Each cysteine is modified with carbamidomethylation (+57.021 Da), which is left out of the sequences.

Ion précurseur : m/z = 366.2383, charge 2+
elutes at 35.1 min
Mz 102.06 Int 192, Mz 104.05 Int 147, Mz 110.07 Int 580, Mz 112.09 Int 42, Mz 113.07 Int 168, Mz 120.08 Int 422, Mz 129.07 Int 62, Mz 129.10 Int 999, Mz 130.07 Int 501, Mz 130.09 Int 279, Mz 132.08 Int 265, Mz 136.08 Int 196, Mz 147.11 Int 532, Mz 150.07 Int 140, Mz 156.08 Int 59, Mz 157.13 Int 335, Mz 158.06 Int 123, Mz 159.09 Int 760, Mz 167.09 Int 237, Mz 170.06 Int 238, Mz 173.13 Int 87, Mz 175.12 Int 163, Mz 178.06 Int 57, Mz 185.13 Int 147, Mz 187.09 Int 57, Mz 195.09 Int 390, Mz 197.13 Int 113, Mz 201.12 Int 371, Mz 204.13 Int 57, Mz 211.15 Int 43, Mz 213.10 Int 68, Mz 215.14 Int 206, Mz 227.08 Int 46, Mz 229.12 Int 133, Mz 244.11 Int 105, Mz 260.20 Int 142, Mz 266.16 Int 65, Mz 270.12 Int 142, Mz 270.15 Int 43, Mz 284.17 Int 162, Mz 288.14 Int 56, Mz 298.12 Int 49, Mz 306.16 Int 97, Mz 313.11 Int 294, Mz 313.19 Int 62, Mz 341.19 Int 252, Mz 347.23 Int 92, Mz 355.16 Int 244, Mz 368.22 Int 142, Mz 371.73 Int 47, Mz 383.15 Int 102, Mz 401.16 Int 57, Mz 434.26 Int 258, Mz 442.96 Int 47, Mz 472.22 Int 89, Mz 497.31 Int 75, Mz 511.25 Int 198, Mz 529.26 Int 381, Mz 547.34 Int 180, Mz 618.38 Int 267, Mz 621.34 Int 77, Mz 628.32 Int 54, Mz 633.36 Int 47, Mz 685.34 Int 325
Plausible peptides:
#1 LAISSLK [high, 98%]
Modified residues: none; Chemical formula: C33H62N8O10; Calculated mass: 730.4589 Da; Error: +4.3 ppm; Intensity explained: 26%; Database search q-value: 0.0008; Precursor neutral mass: 730.462 Da
Assignments: 129.10 y1-H2O; 130.09 y1-NH3; 147.11 y1; 157.13 a2; 185.13 b2; 260.20 y2; 347.23 y3; 434.26 y4; 547.34 y5; 618.38 y6
Probably co-isolated: VEWGVGMGHK, charge 3, m/z 367.18; its peaks: 229.12 b2; 284.17 y2; 341.19 y3; 472.22 b4; 529.26 y5; 628.32 y6; 685.34 y7

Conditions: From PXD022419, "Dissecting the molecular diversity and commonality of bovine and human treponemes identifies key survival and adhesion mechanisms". Proteins were subjected to digestion with trypsin. Spectrometer: Q Exactive.